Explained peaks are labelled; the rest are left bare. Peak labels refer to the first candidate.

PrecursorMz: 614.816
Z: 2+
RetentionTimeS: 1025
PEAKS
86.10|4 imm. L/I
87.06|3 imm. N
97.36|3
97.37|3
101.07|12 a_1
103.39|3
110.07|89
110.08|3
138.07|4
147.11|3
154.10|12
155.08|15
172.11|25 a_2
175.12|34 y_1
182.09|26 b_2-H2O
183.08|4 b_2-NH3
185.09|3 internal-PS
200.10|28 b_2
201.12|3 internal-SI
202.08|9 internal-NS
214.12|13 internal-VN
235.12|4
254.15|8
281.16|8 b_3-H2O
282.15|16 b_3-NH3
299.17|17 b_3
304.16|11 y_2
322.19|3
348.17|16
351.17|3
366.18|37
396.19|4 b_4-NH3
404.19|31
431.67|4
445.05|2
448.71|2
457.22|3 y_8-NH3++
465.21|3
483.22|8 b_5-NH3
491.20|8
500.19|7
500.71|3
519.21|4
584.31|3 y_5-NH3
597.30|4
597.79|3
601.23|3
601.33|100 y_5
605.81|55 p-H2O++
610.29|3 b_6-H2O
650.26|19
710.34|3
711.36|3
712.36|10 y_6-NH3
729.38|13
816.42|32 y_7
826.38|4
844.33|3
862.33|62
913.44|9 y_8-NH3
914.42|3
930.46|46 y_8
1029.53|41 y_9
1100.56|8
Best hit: QAVNSQPSIER
Match probability: 0.99
Calculated monoisotopic mass: 1227.6208 Da
Bonds covered: 6 of 10
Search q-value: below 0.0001
Protein's organism: Paracoccus denitrificans
Order not shown by the fragments: Q1-A2, S5-Q6, P7-I9

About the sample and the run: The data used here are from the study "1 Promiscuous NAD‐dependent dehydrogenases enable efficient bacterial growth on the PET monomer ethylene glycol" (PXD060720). This sample is of Paracoccus denitrificans SD1 origin. Conditions of this sample: material: cells. For digestion, trypsin was used. Run on Orbitrap Exploris 480, fragmented with HCD.